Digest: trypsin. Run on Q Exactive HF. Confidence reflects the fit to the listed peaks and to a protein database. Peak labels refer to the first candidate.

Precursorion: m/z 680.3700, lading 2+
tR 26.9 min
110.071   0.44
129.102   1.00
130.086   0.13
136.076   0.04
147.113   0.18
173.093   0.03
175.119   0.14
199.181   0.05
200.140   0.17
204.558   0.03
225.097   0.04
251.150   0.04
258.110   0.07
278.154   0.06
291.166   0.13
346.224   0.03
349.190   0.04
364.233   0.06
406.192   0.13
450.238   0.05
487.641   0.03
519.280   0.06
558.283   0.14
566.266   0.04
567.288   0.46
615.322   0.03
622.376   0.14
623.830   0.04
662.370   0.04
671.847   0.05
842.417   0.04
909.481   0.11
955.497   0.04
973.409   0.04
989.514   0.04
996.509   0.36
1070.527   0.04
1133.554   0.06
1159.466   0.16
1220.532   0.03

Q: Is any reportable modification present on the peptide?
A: Negative.

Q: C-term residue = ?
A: Arginine [R].

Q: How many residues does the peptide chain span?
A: It contains 11 residues.

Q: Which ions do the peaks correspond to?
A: y1 +R = 175.119, y7 = 909.481, y8 +S = 996.509, y9 +H = 1133.554, y9^2+ = 567.288, y10^2+ +L = 623.830, b3 +LLH = 364.233, y9-18^2+ = 558.283, y10-17^2+ = 615.322, b3-18 = 346.224, a2 = 199.181, internal HS = 225.097, internal LH = 251.150, imm(H) = 110.071, imm(Y) = 136.076

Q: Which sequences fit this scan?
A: LLHSENYVTKR
Match probability: 0.98
Other contenders: nothing close

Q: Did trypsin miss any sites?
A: 1; cleavage was missed after K10.

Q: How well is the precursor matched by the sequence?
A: Theoretical m/z 680.3726; mass error -3.8 ppm.

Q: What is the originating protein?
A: Calcium-binding protein 39 (CAB39, Q9Y376), residues 217 to 227.